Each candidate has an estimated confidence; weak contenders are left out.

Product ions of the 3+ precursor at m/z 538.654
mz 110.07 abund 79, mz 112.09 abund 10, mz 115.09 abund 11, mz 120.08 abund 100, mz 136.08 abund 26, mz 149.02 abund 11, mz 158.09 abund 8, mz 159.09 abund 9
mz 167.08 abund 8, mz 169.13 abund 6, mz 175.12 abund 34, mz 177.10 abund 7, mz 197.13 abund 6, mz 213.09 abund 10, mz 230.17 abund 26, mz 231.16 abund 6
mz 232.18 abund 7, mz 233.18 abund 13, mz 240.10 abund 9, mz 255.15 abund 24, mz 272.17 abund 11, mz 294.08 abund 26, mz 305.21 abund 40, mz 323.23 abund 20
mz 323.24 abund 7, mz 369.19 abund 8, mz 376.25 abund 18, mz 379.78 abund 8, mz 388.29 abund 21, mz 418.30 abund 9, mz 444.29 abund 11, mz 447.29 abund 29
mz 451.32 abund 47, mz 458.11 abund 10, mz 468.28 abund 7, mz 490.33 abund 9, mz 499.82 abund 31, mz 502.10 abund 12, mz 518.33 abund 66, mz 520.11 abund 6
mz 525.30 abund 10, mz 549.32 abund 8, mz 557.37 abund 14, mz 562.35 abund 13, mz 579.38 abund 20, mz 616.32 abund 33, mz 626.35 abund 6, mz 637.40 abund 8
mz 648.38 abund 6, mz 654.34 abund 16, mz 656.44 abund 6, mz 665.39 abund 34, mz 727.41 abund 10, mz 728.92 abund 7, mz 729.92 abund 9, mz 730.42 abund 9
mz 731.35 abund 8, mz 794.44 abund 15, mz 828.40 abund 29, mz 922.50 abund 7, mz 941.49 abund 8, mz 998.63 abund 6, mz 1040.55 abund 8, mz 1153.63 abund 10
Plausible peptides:
- (tmtpro)-RIVLPDVMNPR (0.99)
Monoisotopic mass: 1612.9408 Da; Intensity explained: 27%; Bond coverage: 8 of 10; Measured neutral mass: 1612.940 Da; Order taken from the database: V7-N9
Peak assignments: whole tag = 305.21, y1 = 175.12, y5 = 616.32, b6(2+) = 499.82, y7 = 828.40, y2-17 = 255.15, b2-17 = 557.37, y2 = 272.17, imm. R-17 = 112.09, y10 = 1153.63, y8 = 941.49, y3-17 = 369.19, y9 = 1040.55, y1-17 = 158.09, y6 = 731.35, b3-17 = 656.44, b1(2+) = 231.16, b6 = 998.63

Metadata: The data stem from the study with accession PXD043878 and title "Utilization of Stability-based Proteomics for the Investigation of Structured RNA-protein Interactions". Taxon: Homo sapiens. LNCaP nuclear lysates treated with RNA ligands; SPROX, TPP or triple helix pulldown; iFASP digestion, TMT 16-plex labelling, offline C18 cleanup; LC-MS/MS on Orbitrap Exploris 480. Proteins were proteolysed with trypsin. Fragmentation was carried out by HCD, with Orbitrap Exploris 480 as the instrument.